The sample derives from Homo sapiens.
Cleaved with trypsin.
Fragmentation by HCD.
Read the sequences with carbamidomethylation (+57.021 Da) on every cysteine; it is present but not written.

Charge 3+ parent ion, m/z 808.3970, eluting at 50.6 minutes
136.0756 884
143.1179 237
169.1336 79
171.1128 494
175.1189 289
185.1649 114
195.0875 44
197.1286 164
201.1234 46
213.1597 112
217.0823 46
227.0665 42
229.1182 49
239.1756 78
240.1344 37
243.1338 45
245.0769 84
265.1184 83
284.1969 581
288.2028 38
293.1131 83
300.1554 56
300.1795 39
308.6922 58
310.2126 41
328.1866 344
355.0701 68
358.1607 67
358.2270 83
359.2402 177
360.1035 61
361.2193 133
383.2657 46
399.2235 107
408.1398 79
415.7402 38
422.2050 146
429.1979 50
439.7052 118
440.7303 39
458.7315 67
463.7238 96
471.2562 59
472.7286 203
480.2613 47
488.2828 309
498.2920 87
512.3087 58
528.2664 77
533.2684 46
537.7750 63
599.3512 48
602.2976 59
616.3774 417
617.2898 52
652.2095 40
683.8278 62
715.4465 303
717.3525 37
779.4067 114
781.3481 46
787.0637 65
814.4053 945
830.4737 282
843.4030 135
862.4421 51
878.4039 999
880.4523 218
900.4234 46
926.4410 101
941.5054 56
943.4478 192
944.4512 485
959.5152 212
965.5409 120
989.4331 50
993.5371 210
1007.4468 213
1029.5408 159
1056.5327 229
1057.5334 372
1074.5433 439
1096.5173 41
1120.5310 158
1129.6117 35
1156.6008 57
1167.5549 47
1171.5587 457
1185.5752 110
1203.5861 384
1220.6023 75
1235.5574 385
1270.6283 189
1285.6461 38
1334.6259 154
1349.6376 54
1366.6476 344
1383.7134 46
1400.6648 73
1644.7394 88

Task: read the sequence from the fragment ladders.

Precursor m/z = 808.3970, charge = 3+, neutral mass = 2422.169 Da.

Starting from water plus a proton (19.018), the y series reads from the C-terminus:
y1 175.1189: +156.1011 = R
y2 288.2028: +113.0839 = L/I
y3 359.2402: +71.0374 = A
y4 488.2828: +129.0426 = E
y5 616.3774: +128.0946 = K
y6 715.4465: +99.0691 = V
y7 830.4737: +115.0272 = D
y8 959.5152: +129.0415 = E
y9 1074.5433: +115.0281 = D
y10 1203.5861: +129.0428 = E
y11 1366.6476: +163.0615 = Y
From the final y ion to the whole peptide (MH+): 1056.53 = a gap (residues unknown)

The b-ion series, read from the N-terminus, with a start of 1.007 (one proton):
b(n) 843.4030: +842.3957 = a gap (residues unknown)
b(n) 944.4512: +101.0482 = T
b(n) 1057.5334: +113.0822 = L/I
b(n) 1220.6023: +163.0689 = Y
b(n) 1349.6376: +129.0353 = E

The steps fix (842.3957 Da)TLYEDEDVKEALR, where a mass stands for residues that they leave open. Mass does not tell L from I, so L stands for either.

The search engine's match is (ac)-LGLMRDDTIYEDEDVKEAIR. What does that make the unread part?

842.3957 = (ac)-LGLMRDD (calculated 842.396)
Its calculated mass is 2422.169 Da, and the precursor gives 2422.169.

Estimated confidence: secure
What each peak is: 136.0756: immonium Y; 143.1179: GL-CO internal; 171.1128: GL internal; 175.1189: y1; 217.0823: DT internal; 227.0665: ED-H2O internal; 245.0769: ED internal; 265.1184: YE-CO internal; 288.2028: y2; 293.1131: YE internal; 300.1795: y5-NH3 2+; 308.6922: y5 2+; 358.2270: y6 2+; 359.2402: y3; 360.1035: DED internal; 408.1398: YED internal; 415.7402: y7 2+; 422.2050: b7 2+; 463.7238: b8-H2O 2+; 471.2562: y4-NH3; 472.7286: b8 2+; 480.2613: y8 2+; 488.2828: y4; 537.7750: y9 2+; 599.3512: y5-NH3; 602.2976: y10 2+; 616.3774: y5; 683.8278: y11 2+; 715.4465: y6; 830.4737: y7; 843.4030: b7; 926.4410: b8-H2O; 941.5054: y8-H2O; 944.4512: b8; 959.5152: y8; 1029.5408: a9; 1056.5327: y9-H2O; 1057.5334: b9; 1074.5433: y9; 1185.5752: y10-H2O; 1203.5861: y10; 1220.6023: b10; 1349.6376: b11; 1366.6476: y11